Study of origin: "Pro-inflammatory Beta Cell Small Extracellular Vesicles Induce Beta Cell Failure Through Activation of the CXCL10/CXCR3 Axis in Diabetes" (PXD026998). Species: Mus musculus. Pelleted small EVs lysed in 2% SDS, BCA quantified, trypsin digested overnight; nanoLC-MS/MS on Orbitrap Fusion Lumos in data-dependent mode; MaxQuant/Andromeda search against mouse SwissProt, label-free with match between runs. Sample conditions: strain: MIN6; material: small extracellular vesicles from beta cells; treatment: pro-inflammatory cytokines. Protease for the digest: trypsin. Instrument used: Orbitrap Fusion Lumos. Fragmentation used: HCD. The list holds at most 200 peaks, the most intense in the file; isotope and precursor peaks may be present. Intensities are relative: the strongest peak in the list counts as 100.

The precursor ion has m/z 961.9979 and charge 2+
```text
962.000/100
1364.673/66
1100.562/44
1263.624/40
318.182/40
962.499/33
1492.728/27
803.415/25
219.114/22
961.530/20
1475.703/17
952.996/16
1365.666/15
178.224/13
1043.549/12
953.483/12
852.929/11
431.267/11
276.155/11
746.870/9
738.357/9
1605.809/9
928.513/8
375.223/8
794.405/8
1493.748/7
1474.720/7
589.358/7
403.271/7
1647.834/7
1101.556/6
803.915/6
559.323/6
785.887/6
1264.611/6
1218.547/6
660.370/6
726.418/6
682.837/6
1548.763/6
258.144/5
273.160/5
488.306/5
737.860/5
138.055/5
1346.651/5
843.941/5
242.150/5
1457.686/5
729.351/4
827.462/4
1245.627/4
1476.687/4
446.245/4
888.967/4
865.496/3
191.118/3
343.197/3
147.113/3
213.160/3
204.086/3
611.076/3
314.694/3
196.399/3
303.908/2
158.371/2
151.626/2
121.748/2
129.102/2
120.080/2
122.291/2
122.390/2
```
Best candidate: FAVLQTYGDTTHTLVEK
Reliability: 99%
Modified residues: none
Calculated monoisotopic mass: 1921.9785 Da
Mass error: +1.4 ppm
Intensity explained: 85%
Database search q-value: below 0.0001
Measured neutral mass: 1921.981 Da
Residues the ladder does not order: F1-A2
Ion assignments: [(120.08, "imm. F"), (129.10, "y1-H2O"), (147.11, "y1"), (191.12, "a2"), (213.16, "internal VL"), (219.11, "b2"), (242.15, "internal LQ"), (258.14, "y2-H2O"), (276.16, "y2"), (318.18, "b3"), (343.20, "internal LQT"), (375.22, "y3"), (403.27, "a4"), (431.27, "b4"), (488.31, "y4"), (559.32, "b5"), (589.36, "y5"), (660.37, "b6"), (682.84, "y12 2+"), (726.42, "y6"), (737.86, "y13-H2O 2+"), (738.36, "y13-NH3 2+"), (746.87, "y13 2+"), (794.41, "y14-H2O 2+"), (803.42, "y14 2+"), (803.92, "y14 2+ M+1"), (827.46, "y7"), (843.94, "y15-H2O 2+"), (852.93, "y15 2+"), (928.51, "y8"), (953.00, "parent-H2O 2+"), (953.48, "parent-NH3 2+"), (962.00, "parent 2+"), (962.50, "parent 2+ M+1"), (1043.55, "y9"), (1100.56, "y10"), (1245.63, "y11-H2O"), (1263.62, "y11"), (1346.65, "y12-H2O"), (1364.67, "y12"), (1365.67, "y12 M+1"), (1474.72, "y13-H2O"), (1475.70, "y13-NH3"), (1492.73, "y13"), (1548.76, "b14"), (1605.81, "y14"), (1647.83, "b15")]